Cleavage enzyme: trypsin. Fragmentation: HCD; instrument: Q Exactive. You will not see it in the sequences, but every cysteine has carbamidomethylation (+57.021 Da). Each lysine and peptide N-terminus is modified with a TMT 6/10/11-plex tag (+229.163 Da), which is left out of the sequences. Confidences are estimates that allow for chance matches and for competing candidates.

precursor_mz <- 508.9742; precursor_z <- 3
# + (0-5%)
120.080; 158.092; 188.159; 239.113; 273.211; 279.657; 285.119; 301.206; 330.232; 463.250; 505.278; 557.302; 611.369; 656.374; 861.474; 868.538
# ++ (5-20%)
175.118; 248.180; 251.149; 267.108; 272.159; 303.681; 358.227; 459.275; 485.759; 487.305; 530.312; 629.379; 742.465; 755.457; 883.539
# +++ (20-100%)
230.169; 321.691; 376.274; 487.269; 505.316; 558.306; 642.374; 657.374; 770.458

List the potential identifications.
QEAVLLHEK - very strong, 99%

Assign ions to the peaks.
230.169 intact tag
239.113 int(HE-CO)
251.149 int(LH)
267.108 int(HE)
321.691 y3^2
330.232 a1
358.227 b1
376.274 y1
459.275 a2
487.269 b2
487.305 y2-H2O
505.316 y2
530.312 a3
558.306 b3
629.379 a4
642.374 y3
657.374 b4
742.465 a5
755.457 y4
770.458 b5
868.538 y5
883.539 b6

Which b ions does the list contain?
b1, b2, b3, b4, b5 and b6.

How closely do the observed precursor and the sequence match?
Compared with the calculated m/z (508.9765), the error amounts to -4.6 ppm.

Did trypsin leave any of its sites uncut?
It has none.

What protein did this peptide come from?
Intraflagellar transport protein 74 homolog (IFT74, Q96LB3), residues 272 to 280.